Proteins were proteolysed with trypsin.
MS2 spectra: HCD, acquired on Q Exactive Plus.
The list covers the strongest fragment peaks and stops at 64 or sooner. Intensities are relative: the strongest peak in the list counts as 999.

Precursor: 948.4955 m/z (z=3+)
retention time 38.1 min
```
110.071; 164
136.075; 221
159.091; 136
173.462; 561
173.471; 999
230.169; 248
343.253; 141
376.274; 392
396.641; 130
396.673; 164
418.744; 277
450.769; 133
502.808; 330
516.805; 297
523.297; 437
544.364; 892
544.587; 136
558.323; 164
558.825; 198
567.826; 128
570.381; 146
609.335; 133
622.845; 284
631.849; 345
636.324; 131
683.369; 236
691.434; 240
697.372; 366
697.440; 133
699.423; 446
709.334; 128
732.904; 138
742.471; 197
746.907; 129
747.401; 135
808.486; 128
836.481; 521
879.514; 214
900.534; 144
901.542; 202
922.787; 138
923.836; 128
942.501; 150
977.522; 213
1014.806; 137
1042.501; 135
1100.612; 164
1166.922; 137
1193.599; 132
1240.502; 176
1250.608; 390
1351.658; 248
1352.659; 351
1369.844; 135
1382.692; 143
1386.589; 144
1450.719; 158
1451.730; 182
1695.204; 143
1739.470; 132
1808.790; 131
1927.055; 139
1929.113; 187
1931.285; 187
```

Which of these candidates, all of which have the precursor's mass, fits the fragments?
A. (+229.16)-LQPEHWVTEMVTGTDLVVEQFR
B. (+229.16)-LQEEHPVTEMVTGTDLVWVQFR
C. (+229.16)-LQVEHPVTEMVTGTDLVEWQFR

Choice C ((+229.16)-LQVEHPVTEMVTGTDLVEWQFR). b and y ions matched in the spectrum: 1 for A, 1 for B and 15 for C.

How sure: highly likely, 90%
Fragment assignments: 110.071 -> imm. H, 159.091 -> imm. W, 230.169 -> tag ion, 343.253 -> b1, 418.744 -> b5++, 516.805 -> b7++, 558.323 -> b8-H2O++, 558.825 -> b8-H2O++ M+1, 570.381 -> b3, 622.845 -> b9-H2O++, 631.849 -> b9++, 636.324 -> y4, 697.372 -> b10++, 699.423 -> b4, 746.907 -> b11++, 747.401 -> b11++ M+1, 808.486 -> a5, 836.481 -> b5, 977.522 -> y7, 1193.599 -> y9, 1250.608 -> y10, 1351.658 -> y11, 1352.659 -> y11 M+1, 1450.719 -> y12, 1451.730 -> y12 M+1